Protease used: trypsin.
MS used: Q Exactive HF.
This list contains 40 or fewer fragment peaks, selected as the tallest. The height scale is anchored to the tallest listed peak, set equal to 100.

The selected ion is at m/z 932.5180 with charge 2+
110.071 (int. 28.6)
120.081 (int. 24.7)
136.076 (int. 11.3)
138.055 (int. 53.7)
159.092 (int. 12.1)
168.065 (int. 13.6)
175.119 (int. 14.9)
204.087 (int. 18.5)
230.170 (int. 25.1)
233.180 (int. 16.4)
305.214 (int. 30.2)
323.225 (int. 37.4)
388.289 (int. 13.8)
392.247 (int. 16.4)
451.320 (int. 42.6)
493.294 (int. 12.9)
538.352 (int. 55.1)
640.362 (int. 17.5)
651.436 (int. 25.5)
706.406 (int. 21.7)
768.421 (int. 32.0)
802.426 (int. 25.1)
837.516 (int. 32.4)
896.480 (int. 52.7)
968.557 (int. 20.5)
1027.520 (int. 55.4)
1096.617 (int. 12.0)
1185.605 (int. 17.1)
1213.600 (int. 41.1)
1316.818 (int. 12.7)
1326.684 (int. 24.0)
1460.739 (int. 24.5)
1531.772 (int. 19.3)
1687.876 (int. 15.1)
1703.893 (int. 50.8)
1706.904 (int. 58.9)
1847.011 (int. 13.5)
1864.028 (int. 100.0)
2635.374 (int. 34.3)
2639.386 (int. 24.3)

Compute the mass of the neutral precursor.
1863.021 Da, from (m/z − 1.00728) × 2.

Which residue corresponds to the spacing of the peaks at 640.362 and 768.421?
Gap 128.059: glutamine (Q), residue mass 128.059.

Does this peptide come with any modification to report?
Modified: yes (a TMTpro tag on the N-terminus and a TMTpro tag on K10).

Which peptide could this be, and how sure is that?
  (tmtpro)-STFQQMWISK(tmtpro) [confident]

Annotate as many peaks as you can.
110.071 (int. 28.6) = unknown
120.081 (int. 24.7) = imm. F
136.076 (int. 11.3) = unknown
138.055 (int. 53.7) = unknown
159.092 (int. 12.1) = imm. W
168.065 (int. 13.6) = unknown
175.119 (int. 14.9) = unknown
204.087 (int. 18.5) = unknown
230.170 (int. 25.1) = unknown
233.180 (int. 16.4) = unknown
305.214 (int. 30.2) = tag ion
323.225 (int. 37.4) = unknown
388.289 (int. 13.8) = unknown
392.247 (int. 16.4) = b1
451.320 (int. 42.6) = y1
493.294 (int. 12.9) = b2
538.352 (int. 55.1) = y2
640.362 (int. 17.5) = b3
651.436 (int. 25.5) = y3
706.406 (int. 21.7) = unknown
768.421 (int. 32.0) = b4
802.426 (int. 25.1) = unknown
837.516 (int. 32.4) = y4
896.480 (int. 52.7) = b5
968.557 (int. 20.5) = y5
1027.520 (int. 55.4) = b6
1096.617 (int. 12.0) = y6
1185.605 (int. 17.1) = a7
1213.600 (int. 41.1) = b7
1316.818 (int. 12.7) = unknown
1326.684 (int. 24.0) = b8
1460.739 (int. 24.5) = unknown
1531.772 (int. 19.3) = unknown
1687.876 (int. 15.1) = unknown
1703.893 (int. 50.8) = unknown
1706.904 (int. 58.9) = unknown
1847.011 (int. 13.5) = unknown
1864.028 (int. 100.0) = p
2635.374 (int. 34.3) = unknown
2639.386 (int. 24.3) = unknown

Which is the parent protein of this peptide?
Actin, cytoplasmic 2 (Actg1, P63259), residues 350 to 359; the same sequence is also encoded elsewhere (other genes: 10).

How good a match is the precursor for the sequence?
Expected m/z 932.5178; deviation +0.2 ppm.

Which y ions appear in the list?
y1, y2, y3, y4, y5 and y6.

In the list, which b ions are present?
b1, b2, b3, b4, b5, b6, b7 and b8.